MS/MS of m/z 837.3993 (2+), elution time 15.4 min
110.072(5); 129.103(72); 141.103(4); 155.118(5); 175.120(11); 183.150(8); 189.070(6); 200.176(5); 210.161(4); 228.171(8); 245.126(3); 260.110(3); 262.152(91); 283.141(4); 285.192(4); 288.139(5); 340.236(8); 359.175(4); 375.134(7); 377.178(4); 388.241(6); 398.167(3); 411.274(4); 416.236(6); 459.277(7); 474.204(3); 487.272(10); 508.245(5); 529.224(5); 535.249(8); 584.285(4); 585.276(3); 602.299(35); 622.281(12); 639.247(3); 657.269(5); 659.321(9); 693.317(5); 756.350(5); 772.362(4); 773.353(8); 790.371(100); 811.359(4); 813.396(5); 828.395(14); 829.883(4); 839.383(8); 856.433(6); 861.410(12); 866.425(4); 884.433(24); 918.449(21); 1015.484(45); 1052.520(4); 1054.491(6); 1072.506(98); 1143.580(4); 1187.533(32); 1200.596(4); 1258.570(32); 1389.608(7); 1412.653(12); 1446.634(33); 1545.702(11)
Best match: KVGMADGPGAPASGTDSR
ID confidence: secure
Molecular formula: C67H112N22O26S
Monoisotopic mass: 1672.7839 Da
Intensity explained: 81%
Residues the ladder does not order: P8-G9, G14-T15
Marked peaks:
- y8, 790.371
- y12, 1072.506
- y2, 262.152
- y11, 1015.484
- b6, 602.299
- y16, 1446.634
- y13, 1187.533
- y14, 1258.570
- b10, 884.433
- precursor-H2O 2+, 828.395
- y6, 622.281
- y9, 861.410
- b16, 1412.653
- y17, 1545.702
- y1, 175.120
- b5, 487.272
- b7, 659.321
- y5, 535.249
- b2, 228.171
- y17 2+, 773.353
- y15, 1389.608
- a5, 459.277
- internal GMAD, 375.134
- a10, 856.433
- internal GM, 189.070
- b4, 416.236
- y12-H2O, 1054.491
- a4, 388.241
- b9, 813.396
- y7, 693.317
- internal PASGTD, 529.224
- a2, 200.176
- internal VGM, 288.139
- y11 2+, 508.245
- b6-H2O, 584.285
- b10-H2O, 866.425
- b3, 285.192
- b2-H2O, 210.161
- b12, 1052.520
- y3, 377.178
- internal VGMA, 359.175
- y8-H2O, 772.362
- internal GPGA, 283.141
- b6-NH3, 585.276
- y2-NH3, 245.126

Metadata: The digesting enzyme was trypsin. Fragmentation was done with HCD.